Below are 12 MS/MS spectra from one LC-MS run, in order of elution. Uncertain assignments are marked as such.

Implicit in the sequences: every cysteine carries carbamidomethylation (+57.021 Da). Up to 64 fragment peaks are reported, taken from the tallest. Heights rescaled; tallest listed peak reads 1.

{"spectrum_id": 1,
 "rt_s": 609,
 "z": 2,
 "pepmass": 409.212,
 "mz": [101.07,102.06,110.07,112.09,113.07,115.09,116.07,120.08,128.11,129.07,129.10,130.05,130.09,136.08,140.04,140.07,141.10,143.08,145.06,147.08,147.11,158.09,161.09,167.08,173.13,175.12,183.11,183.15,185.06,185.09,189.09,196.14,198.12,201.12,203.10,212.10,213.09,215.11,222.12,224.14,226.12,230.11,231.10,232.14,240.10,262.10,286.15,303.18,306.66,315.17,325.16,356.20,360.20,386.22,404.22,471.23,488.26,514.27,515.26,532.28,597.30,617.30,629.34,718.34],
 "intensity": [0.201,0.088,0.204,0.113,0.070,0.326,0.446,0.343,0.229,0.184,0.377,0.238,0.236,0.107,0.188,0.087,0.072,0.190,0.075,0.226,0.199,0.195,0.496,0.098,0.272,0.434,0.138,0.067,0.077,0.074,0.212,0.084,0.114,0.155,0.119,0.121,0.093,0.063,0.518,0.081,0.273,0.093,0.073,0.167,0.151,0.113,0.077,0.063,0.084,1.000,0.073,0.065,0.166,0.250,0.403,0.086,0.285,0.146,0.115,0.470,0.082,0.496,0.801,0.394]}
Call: VTEQQGR (0.95)
Formula: C32H56N12O13 | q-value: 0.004
Assignments:
y1 175.12
y2 232.14
y3 360.20
y4 488.26
y5 617.30
y6 718.34
b2 201.12
y1-NH3 158.09
y2-NH3 215.11
y4-NH3 471.23
b2-H2O 183.11
a2 173.13
Q immonium 101.07
E immonium 102.06
R-NH3 immonium 112.09

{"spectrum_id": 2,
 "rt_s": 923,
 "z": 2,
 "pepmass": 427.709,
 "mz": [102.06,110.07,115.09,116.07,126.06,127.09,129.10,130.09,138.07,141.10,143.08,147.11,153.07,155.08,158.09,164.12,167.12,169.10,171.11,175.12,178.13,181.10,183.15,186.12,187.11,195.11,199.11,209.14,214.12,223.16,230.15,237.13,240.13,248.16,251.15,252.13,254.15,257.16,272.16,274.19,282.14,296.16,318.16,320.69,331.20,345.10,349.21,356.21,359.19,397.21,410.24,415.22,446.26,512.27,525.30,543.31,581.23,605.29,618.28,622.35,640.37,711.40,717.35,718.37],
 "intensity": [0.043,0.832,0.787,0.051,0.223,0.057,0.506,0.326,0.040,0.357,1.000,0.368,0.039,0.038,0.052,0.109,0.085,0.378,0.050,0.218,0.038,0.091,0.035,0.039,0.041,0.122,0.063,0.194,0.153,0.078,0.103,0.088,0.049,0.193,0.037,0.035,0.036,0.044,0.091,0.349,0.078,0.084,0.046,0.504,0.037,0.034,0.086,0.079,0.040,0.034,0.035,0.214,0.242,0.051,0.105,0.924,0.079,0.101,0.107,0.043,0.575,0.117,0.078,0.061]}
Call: HVNDDVR (0.20) or HVDDNVR (0.10)
Different peptides fit this precursor.
Assignments for the leading candidate:
y1 175.12
y2 274.19
y5 618.28
y6 717.35
b2 237.13
b5 581.23
y1-NH3 158.09
y2-NH3 257.16
a2 209.14
H immonium 110.07
Likely also present: AAAPPPTTK (2+, m/z 427.24): b2 143.08, y1 147.11, b3 214.12, y2 248.16, y3 349.21, y4 446.26, y5 543.31, y6 640.37, y7 711.40

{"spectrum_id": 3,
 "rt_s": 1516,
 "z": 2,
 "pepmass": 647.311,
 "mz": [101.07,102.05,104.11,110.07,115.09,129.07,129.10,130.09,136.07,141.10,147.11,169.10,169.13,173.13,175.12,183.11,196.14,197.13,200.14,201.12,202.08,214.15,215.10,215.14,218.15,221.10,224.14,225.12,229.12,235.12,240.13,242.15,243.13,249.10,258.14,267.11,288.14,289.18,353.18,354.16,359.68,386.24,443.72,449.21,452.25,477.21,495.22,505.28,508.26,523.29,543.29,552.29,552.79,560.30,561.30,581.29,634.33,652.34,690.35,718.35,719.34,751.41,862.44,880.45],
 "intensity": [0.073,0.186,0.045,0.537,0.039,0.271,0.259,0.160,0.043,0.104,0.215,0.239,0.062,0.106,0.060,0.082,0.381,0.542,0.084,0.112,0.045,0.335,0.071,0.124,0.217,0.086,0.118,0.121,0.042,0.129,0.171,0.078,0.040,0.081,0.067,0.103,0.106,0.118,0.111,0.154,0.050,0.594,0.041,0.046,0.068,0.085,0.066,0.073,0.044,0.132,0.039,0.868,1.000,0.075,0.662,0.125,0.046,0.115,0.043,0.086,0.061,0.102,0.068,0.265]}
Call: not identified

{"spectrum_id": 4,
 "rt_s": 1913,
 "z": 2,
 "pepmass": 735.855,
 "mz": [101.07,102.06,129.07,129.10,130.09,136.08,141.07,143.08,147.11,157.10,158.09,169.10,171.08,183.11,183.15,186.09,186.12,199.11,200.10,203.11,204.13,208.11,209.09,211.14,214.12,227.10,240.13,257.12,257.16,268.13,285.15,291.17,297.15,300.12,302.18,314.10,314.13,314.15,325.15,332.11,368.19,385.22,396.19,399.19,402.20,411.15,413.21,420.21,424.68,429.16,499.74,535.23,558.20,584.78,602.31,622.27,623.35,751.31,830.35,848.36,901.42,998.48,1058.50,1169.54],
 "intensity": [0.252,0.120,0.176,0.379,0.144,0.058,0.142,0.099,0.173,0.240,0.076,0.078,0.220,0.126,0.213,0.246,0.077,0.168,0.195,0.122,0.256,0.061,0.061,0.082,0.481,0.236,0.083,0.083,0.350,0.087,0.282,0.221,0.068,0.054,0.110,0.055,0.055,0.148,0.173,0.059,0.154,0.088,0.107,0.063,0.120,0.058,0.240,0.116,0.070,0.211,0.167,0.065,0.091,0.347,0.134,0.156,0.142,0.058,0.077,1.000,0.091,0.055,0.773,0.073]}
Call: unassigned

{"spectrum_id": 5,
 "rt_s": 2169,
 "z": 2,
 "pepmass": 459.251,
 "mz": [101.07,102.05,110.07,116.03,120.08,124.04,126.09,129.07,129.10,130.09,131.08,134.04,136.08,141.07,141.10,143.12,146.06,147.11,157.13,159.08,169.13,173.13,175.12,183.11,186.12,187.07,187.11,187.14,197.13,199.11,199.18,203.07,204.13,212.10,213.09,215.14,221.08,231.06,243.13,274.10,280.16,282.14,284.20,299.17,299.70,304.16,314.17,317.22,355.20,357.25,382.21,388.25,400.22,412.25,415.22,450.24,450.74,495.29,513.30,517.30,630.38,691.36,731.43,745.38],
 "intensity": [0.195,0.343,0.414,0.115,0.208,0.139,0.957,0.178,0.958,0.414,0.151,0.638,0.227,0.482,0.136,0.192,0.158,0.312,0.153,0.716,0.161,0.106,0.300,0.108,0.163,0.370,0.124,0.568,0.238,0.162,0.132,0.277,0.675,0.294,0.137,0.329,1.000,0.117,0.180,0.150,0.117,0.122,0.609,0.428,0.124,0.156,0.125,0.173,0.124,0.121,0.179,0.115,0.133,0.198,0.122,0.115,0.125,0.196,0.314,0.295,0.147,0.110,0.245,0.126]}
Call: GETLEAIGK (0.99)
Formula: C39H68N10O15 | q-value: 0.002
Assignments:
y1 147.11
y2 204.13
y3 317.22
y4 388.25
y5 517.30
y6 630.38
y7 731.43
b2 187.07
y1-H2O 129.10
y1-NH3 130.09
y2-H2O 186.12
y2-NH3 187.11
a2 159.08
parent-H2O++ 450.24
internal LEA 314.17
internal TLEA 415.22
E immonium 102.05
parent-H2O++ 13C 450.74

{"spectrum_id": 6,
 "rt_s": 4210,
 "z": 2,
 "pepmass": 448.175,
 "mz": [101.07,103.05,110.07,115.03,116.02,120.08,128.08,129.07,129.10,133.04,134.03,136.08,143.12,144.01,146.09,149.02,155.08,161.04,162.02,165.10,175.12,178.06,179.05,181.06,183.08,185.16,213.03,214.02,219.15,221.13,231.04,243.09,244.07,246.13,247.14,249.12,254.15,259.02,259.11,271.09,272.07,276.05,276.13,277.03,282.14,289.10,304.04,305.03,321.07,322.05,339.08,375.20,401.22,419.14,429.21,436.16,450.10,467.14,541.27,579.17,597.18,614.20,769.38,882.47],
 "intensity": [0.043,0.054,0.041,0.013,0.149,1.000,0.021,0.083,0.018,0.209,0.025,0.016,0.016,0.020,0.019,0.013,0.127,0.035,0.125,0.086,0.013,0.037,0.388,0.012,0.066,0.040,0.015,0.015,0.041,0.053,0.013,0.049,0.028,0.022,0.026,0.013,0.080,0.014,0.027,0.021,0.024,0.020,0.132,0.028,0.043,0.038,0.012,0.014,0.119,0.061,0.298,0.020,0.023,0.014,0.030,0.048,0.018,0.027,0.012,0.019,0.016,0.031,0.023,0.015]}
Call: unknown

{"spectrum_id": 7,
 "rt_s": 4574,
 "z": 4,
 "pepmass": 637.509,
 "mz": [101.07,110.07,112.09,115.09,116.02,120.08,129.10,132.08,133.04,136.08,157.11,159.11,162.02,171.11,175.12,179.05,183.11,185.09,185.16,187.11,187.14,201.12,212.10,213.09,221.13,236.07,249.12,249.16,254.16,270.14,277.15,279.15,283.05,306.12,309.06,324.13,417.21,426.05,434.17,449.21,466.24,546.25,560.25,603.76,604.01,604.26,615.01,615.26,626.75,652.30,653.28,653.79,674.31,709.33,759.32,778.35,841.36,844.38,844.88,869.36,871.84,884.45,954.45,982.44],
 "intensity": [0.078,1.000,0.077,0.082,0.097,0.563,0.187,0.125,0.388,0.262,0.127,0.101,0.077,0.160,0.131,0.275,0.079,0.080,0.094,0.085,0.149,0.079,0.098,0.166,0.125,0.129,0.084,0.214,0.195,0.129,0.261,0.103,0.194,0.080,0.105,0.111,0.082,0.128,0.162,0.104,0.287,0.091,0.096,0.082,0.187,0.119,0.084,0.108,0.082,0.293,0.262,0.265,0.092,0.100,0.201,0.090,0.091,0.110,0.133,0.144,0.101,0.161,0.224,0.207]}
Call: unknown

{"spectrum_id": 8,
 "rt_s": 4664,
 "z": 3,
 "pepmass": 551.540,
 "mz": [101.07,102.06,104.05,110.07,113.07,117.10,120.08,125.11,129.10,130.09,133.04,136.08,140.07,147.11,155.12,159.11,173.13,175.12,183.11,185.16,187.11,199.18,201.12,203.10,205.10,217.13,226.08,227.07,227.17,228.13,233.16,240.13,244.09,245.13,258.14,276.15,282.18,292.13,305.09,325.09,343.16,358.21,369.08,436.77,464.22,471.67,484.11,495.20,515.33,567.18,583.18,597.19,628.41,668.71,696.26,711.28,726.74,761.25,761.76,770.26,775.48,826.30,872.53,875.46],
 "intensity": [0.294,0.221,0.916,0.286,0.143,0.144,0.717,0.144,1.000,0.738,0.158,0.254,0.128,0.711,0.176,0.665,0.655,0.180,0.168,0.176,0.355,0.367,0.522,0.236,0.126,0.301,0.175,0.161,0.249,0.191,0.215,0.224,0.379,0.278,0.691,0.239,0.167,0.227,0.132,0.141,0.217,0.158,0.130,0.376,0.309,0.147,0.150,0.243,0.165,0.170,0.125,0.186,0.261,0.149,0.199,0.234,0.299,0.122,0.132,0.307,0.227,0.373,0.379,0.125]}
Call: unidentified

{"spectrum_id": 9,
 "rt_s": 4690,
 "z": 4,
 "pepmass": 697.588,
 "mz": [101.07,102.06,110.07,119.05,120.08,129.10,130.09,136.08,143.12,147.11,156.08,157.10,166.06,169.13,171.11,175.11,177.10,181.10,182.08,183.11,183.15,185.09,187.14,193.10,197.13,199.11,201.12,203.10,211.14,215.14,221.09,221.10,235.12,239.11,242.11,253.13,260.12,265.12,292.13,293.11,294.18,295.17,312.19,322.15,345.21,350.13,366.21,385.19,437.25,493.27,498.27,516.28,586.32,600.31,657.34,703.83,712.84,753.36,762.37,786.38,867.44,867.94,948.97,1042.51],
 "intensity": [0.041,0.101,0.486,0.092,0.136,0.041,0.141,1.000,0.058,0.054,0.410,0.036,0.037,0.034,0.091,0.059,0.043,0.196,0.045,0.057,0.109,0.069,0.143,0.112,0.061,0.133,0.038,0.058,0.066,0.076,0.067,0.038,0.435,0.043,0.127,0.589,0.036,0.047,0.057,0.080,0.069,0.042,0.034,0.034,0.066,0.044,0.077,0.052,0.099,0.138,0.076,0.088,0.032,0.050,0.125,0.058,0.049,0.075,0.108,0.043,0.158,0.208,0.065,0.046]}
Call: no confident match

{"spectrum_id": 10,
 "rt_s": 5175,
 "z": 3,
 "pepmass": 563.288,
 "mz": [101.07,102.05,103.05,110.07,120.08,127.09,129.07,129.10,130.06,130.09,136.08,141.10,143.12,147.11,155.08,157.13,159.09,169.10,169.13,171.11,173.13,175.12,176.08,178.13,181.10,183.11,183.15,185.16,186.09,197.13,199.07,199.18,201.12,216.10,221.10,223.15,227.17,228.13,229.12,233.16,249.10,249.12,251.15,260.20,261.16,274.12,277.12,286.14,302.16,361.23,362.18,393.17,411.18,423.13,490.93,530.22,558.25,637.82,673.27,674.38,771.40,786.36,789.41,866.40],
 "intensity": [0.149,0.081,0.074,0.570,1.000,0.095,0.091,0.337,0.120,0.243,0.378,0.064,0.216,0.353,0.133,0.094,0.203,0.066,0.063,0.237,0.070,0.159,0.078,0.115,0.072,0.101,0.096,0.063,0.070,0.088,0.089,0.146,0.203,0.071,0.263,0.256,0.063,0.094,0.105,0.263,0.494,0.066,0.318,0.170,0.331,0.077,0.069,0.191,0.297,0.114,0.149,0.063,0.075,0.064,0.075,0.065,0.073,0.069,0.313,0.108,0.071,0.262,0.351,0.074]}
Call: unassigned

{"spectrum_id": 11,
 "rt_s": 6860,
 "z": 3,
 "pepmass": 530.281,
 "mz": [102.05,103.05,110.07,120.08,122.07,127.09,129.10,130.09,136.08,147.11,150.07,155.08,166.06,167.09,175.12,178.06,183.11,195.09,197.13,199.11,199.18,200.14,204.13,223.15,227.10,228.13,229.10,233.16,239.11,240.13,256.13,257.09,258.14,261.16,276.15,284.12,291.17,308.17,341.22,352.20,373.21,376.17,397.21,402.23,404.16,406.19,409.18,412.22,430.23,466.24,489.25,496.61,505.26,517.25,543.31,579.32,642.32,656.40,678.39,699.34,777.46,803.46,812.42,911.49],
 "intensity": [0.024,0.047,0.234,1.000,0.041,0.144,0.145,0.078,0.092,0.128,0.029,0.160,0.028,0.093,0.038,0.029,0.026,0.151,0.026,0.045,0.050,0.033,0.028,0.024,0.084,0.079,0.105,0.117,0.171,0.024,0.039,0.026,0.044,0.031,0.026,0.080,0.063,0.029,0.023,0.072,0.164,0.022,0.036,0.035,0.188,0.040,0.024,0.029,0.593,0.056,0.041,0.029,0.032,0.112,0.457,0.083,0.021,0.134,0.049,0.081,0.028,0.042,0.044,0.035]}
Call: unknown

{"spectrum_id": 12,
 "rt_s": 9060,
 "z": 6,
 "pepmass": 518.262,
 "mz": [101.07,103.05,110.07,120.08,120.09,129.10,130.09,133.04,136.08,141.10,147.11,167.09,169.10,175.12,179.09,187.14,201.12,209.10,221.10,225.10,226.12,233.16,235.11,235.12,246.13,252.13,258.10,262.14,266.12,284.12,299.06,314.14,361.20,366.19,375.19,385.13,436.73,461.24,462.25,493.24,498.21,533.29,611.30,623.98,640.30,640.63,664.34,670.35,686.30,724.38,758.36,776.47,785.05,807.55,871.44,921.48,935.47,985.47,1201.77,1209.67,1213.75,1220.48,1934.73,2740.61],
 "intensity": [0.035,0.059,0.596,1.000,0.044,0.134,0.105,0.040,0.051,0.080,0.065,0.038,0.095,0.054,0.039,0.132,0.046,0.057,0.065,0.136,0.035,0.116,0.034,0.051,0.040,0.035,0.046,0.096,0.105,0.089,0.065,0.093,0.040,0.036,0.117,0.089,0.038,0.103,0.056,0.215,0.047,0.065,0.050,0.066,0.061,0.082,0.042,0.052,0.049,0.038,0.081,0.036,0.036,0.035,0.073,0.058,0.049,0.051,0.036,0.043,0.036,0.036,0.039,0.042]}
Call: no confident match

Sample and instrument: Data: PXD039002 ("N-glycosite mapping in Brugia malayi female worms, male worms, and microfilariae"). Organism(s): Brugia malayi. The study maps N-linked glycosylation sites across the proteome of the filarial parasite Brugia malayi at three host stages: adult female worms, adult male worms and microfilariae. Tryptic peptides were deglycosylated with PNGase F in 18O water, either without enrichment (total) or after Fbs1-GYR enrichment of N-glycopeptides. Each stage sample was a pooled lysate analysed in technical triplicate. Conditions of this sample: material: microfilariae; time: microfilariae; treatment: PNGase F deglycosylation in 18O water; extract: total tryptic peptides (no enrichment). Proteolysis was carried out with trypsin. Fragmentation: HCD; instrument: Q Exactive.